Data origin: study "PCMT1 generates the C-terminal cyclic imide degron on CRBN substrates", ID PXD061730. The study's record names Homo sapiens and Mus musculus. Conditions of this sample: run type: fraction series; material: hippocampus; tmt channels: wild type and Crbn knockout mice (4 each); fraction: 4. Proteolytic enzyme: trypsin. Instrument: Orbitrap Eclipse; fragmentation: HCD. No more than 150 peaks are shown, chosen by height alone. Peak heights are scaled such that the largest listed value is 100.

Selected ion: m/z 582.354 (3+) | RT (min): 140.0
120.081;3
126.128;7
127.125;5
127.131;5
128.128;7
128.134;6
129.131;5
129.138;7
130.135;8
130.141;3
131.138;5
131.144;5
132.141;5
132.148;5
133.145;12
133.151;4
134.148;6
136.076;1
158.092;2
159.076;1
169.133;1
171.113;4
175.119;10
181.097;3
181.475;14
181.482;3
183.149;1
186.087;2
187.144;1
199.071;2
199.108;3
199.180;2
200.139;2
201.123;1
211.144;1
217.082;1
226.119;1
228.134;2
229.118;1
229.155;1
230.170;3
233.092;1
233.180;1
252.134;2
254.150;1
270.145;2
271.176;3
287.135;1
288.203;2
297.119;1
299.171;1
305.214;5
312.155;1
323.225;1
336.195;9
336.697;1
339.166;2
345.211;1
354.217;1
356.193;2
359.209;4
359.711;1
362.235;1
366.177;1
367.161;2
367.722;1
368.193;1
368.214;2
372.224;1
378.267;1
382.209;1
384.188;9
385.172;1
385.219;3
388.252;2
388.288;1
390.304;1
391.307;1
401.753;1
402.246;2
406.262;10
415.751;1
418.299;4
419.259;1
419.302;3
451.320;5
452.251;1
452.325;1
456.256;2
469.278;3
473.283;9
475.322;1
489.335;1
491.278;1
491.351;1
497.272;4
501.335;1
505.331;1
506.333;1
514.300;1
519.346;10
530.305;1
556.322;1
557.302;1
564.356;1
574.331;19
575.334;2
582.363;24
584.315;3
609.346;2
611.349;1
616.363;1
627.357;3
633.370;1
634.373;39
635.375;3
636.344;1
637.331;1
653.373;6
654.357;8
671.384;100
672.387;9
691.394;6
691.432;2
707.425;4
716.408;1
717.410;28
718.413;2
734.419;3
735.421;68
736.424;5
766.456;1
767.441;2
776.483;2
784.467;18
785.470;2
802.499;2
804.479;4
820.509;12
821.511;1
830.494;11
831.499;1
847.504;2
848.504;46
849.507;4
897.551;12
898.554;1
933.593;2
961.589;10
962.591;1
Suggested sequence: (tmtpro)-TLDTLLLPTANIR
Posterior probability: 99%
Could also be: none close
Mods: a TMTpro tag on the N-terminus
Matched intensity: 81%
Bonds covered: 12 of 12
Taxon: Mus musculus
Precursor neutral mass: 1744.040 Da
Residues whose order the peaks leave open: none
Annotation: 126.128 -> tag reporter, 127.125 -> tag reporter, 127.131 -> tag reporter, 128.128 -> tag reporter, 128.134 -> tag reporter, 129.131 -> tag reporter, 129.138 -> tag reporter, 130.135 -> tag reporter, 130.141 -> tag reporter, 131.138 -> tag reporter, 131.144 -> tag reporter, 132.141 -> tag reporter, 132.148 -> tag reporter, 133.145 -> tag reporter, 133.151 -> tag reporter, 134.148 -> tag reporter, 158.092 -> y1-NH3, 171.113 -> internal PT-CO, 175.119 -> y1, 181.097 -> internal PT-H2O, 183.149 -> internal LP-CO, 186.087 -> internal AN, 199.071 -> internal DT-H2O, 199.108 -> internal PT, 200.139 -> internal NI-CO, 201.123 -> internal LD-CO, 211.144 -> internal LP, 217.082 -> internal DT, 228.134 -> internal NI, 229.118 -> internal LD, 252.134 -> internal PTA-H2O, 270.145 -> internal PTA, 271.176 -> y2-NH3, 287.135 -> internal TAN, 288.203 -> y2, 299.171 -> internal ANI, 305.214 -> cleaved tag, 336.195 -> y6^2+, 336.697 -> y6^2+ isotope, 378.267 -> a1, 384.188 -> internal PTAN, 385.219 -> y3-NH3, 402.246 -> y3, 406.262 -> b1, 456.256 -> y4-NH3, 473.283 -> y4, 491.351 -> a2, 497.272 -> internal PTANI, 501.335 -> b2-H2O, 519.346 -> b2, 556.322 -> y5-H2O, 557.302 -> y5-NH3, 574.331 -> y5, 575.334 -> y5 isotope, 616.363 -> b3-H2O, 634.373 -> b3, 635.375 -> b3 isotope, 653.373 -> y6-H2O, 654.357 -> y6-NH3, 671.384 -> y6, 672.387 -> y6 isotope, 707.425 -> a4, 717.410 -> b4-H2O, 718.413 -> b4-H2O isotope, 735.421 -> b4, 736.424 -> b4 isotope, 766.456 -> y7-H2O, 767.441 -> y7-NH3, 784.467 -> y7, 785.470 -> y7 isotope, 820.509 -> a5, 821.511 -> a5 isotope, 830.494 -> b5-H2O, 831.499 -> b5-H2O isotope, 848.504 -> b5, 849.507 -> b5 isotope, 897.551 -> y8, 898.554 -> y8 isotope, 933.593 -> a6, 961.589 -> b6, 962.591 -> b6 isotope